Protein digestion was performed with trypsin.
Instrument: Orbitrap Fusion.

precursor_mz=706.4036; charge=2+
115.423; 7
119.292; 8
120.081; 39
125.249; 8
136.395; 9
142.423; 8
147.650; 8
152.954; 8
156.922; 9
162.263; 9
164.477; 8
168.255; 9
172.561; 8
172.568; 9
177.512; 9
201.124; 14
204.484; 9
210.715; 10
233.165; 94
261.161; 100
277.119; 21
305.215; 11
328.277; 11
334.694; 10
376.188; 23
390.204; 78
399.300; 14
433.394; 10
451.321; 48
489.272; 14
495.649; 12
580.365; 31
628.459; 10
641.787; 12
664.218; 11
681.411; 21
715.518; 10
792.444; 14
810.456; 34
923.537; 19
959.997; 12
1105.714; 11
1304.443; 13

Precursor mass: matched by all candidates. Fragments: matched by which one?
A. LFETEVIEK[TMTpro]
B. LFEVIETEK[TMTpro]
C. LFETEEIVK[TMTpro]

B, sequence LFEVIETEK[TMTpro]. How many b and y ions match? 4 for A, 8 for B and 3 for C.

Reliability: secure
Assignments:
y1: 451.321
y2: 580.365
y3: 681.411
y4: 810.456
y5: 923.537
b2: 261.161
b3: 390.204
b4: 489.272
y4-H2O: 792.444
a2: 233.165
internal FE: 277.119
internal FEV: 376.188
immonium F: 120.081
cleaved tag: 305.215